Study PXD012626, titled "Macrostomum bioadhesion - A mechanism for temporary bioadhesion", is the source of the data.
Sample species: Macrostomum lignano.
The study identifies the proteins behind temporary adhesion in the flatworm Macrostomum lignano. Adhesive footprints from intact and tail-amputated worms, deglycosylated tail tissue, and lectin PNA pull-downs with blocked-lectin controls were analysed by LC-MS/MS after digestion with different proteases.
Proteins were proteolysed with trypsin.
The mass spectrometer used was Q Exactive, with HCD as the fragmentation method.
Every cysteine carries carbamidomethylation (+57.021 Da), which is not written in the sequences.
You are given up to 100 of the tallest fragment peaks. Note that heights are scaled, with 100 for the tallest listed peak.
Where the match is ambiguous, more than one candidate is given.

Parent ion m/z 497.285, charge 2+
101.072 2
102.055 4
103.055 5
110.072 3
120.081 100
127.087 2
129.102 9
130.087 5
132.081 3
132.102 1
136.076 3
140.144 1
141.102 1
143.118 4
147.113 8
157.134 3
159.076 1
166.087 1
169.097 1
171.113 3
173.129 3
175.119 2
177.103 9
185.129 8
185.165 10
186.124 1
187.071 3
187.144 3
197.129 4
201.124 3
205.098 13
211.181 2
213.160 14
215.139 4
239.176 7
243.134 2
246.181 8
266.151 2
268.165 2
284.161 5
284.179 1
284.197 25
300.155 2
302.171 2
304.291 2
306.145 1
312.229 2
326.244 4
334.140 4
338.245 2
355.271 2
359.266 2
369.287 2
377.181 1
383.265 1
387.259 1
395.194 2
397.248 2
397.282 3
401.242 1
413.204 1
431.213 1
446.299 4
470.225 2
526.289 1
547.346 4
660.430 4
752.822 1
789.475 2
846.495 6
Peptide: FGELTSIVK, 99%
Explained intensity: 67%
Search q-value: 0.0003
Stretches of unproven order: none
Interpreted peaks:
- y1, 147.113
- y2, 246.181
- y3, 359.266
- y4, 446.299
- y5, 547.346
- y6, 660.430
- y7, 789.475
- y8, 846.495
- b2, 205.098
- b3, 334.140
- y1-H2O, 129.102
- y1-NH3, 130.087
- y4-NH3²⁺, 215.139
- a2, 177.103
- a3, 306.145
- int(GE-CO), 159.076
- int(SI-CO), 173.129
- int(IV-CO), 185.165
- int(GE), 187.071
- int(SI), 201.124
- int(IV), 213.160
- int(EL), 243.134
- int(LTS-H2O), 284.161
- int(GEL), 300.155
- int(LTS), 302.171
- int(TSIV), 401.242
- int(ELTS), 431.213
- imm(E), 102.055
- imm(F), 120.081